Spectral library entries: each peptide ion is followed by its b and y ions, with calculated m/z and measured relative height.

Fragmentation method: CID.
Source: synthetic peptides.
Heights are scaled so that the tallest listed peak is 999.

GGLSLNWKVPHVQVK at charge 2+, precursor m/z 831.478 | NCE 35
246.181: 5 = y2; 315.166: 27 = b4; 374.240: 64 = y3; 428.250: 11 = b5; 473.308: 93 = y4
478.272: 6 = b9++; 542.293: 22 = b6; 595.327: 32 = b11++; 610.367: 66 = y5; 617.856: 32 = y10++
644.862: 29 = b12++; 674.398: 66 = y11++; 707.420: 999 = y6; 708.891: 408 = b13++; 717.914: 90 = y12++
728.373: 81 = b7; 758.425: 315 = b14++; 774.456: 172 = y13++; 802.967: 96 = y14++; 806.488: 317 = y7
856.468: 56 = b8; 934.583: 274 = y8; 955.536: 662 = b9; 1052.589: 21 = b10; 1120.663: 176 = y9
1189.648: 84 = b11; 1234.705: 123 = y10; 1288.716: 170 = b12; 1347.790: 13 = y11; 1416.775: 22 = b13
1434.822: 6 = y12; 1515.843: 23 = b14

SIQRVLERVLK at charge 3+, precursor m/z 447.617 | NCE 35
147.113: 28 = y1; 201.123: 39 = b2; 243.145: 10 = b4++; 258.187: 26 = y4++; 260.197: 6 = y2
292.679: 8 = b5++; 322.708: 5 = y5++; 329.182: 2 = b3; 349.221: 3 = b6++; 359.265: 7 = y3
379.250: 13 = y6++; 413.743: 3 = b7++; 428.784: 16 = y7++; 485.283: 16 = b4; 491.793: 65 = b8++
506.835: 164 = y8++; 515.366: 12 = y4; 541.327: 108 = b9++; 570.864: 999 = y9++; 584.352: 189 = b5
597.870: 443 = b10++; 627.406: 37 = y10++; 644.409: 52 = y5; 697.436: 6 = b6; 757.493: 20 = y6
826.478: 18 = b7; 856.561: 4 = y7

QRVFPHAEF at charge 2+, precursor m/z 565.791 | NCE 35
166.086: 17 = y1; 252.116: 1 = y4++; 266.156: 2 = b4++; 285.167: 29 = b2; 295.129: 12 = y2
314.682: 12 = b5++; 366.166: 26 = y3; 383.211: 318 = b6++; 384.235: 25 = b3; 418.730: 392 = b7++
483.251: 999 = b8++; 503.225: 43 = y4; 531.304: 245 = b4; 600.278: 173 = y5; 628.357: 34 = b5
747.346: 18 = y6; 765.415: 147 = b6; 836.453: 91 = b7; 846.414: 16 = y7; 965.495: 7 = b8
1002.516: 1 = y8

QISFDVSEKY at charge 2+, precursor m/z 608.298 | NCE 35
182.081: 68 = y1; 242.150: 83 = b2; 310.176: 167 = y2; 313.163: 6 = y5++; 329.182: 14 = b3
439.219: 82 = y3; 444.211: 34 = y7++; 476.250: 8 = b4; 487.727: 143 = y8++; 517.761: 49 = b9++
526.251: 999 = y4; 544.269: 9 = y9++; 591.277: 34 = b5; 625.319: 236 = y5; 690.346: 49 = b6
740.346: 407 = y6; 777.378: 14 = b7; 887.415: 108 = y7; 906.420: 80 = b8; 974.447: 528 = y8
1034.515: 38 = b9; 1087.531: 7 = y9